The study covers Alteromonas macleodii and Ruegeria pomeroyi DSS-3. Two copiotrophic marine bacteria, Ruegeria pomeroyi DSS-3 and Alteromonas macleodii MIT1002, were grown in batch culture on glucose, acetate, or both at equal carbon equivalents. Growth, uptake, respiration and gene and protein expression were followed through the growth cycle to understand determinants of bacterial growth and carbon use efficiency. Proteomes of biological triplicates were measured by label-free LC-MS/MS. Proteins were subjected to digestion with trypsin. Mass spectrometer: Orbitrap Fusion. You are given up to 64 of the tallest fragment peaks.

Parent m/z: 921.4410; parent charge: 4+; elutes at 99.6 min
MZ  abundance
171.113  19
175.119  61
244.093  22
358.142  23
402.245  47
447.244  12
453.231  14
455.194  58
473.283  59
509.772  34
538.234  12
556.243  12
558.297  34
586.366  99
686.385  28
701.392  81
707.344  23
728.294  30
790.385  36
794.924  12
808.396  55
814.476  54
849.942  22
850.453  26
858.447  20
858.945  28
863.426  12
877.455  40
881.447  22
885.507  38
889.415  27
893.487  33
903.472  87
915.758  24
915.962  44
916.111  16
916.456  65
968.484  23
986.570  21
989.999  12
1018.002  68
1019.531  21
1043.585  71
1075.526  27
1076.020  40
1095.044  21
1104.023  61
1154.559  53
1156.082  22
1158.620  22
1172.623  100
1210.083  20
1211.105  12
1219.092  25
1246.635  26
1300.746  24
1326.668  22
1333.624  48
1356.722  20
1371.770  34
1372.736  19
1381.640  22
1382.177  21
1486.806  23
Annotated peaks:
y1 +R	175.119
y4 +GAV	402.245
y5 +A	473.283
y6 +L	586.366
y7 +D	701.392
y8 +I	814.476
y9 +A	885.507
y10 +T	986.570
y11 +G	1043.585
y12 +E	1172.623
y13 +K	1300.746
y14 +A	1371.770
y14²⁺	686.385
y15 +D	1486.806
y17²⁺ +QT	858.447
y18²⁺ +D	915.962
y20²⁺ +GF	1018.002
y21²⁺ +D	1075.526
y22²⁺ +G	1104.023
y23²⁺ +T	1154.559
y24²⁺ +E	1219.092
y27²⁺ +PPM	1381.640
b2 +LG	171.113
b7	707.344
b8 +T	808.396
b10²⁺ +LP	509.772
b11²⁺ +P	558.297
b12 +M	1246.635
y17-NH3²⁺	849.942
y22-H2O²⁺	1095.044
y24-H2O²⁺	1210.083
b8-H2O	790.385
b9-H2O	903.472
EN internal	244.093
PME internal	358.142
PPME internal	455.194
PPMET internal	556.243
y17²⁺ M+1	858.945
y18²⁺ M+1	916.456
y21²⁺ M+1	1076.020
First choice: LGVENGHTLPPMETGDGFDQTDAKEGTAIDLAGAVR
Posterior probability: 90%
Mods: none
Monoisotopic mass: 3681.7581 Da
Error: -6.3 ppm
Intensity explained: 76%
Bond coverage: 26 of 35
Protein match: Glutamine synthetase family protein (SPO0765, Q5LVD7)
Species: Ruegeria pomeroyi